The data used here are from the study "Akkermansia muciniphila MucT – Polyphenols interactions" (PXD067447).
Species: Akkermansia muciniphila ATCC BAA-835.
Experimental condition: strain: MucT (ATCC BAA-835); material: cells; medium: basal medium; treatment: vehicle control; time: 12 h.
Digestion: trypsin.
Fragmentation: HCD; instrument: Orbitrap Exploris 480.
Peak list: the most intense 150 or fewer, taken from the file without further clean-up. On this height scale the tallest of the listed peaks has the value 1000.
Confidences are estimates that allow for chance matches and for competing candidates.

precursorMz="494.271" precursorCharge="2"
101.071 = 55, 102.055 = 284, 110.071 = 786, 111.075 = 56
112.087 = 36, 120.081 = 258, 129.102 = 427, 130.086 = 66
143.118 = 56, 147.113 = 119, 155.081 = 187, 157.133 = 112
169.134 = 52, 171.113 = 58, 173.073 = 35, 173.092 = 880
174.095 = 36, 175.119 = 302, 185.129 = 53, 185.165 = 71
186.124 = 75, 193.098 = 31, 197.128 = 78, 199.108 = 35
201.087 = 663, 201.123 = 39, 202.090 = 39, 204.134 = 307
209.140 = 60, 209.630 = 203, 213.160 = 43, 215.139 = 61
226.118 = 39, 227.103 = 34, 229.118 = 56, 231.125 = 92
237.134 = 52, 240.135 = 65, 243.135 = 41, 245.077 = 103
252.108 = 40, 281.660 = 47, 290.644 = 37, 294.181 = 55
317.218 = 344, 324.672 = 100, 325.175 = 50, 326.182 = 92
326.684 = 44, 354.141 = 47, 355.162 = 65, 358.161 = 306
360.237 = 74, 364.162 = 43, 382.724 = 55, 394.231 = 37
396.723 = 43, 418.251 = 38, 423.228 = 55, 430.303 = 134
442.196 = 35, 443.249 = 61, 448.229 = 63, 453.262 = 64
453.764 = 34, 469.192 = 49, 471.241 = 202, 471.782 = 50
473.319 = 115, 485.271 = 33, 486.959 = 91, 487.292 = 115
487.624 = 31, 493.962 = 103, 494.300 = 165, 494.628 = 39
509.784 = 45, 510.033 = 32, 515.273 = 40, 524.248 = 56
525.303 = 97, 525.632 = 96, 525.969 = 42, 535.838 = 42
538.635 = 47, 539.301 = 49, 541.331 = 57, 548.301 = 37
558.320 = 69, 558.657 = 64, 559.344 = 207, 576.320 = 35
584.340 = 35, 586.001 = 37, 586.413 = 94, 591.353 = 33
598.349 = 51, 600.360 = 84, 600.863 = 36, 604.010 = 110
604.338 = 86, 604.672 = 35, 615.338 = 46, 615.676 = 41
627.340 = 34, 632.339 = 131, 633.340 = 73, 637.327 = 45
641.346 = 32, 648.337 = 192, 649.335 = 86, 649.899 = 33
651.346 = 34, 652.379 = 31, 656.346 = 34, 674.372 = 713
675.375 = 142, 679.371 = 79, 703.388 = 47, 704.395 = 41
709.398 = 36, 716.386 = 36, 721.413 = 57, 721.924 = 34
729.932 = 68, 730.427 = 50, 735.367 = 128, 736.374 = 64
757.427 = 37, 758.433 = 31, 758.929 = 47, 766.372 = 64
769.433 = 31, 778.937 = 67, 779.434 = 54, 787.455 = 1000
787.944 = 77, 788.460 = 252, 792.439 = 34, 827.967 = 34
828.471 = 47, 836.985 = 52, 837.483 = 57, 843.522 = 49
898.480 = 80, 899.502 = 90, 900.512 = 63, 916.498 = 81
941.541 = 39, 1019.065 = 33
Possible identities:
  AEIDEILGK (0.99)
PTMs: none | Elemental formula: C43H74N10O16 | Intensity explained: 43% | Cleavages seen: 8 of 8 | Organism: Akkermansia muciniphila | Precursor neutral mass: 986.527 Da
Labelled peaks:
102.055  E immonium
129.102  y1-H2O
130.086  y1-NH3
147.113  y1
173.092  a2
174.095  a2 iso1
186.124  y2-H2O
201.087  b2
202.090  b2 iso1
204.134  y2
317.218  y3
358.161  internal EID
394.231  y7++
430.303  y4
471.241  internal IDEI
485.271  precursor-H2O++
541.331  y5-H2O
559.344  y5
674.372  y6
675.375  y6 iso1
787.455  y7
788.460  y7 iso1
898.480  y8-H2O
916.498  y8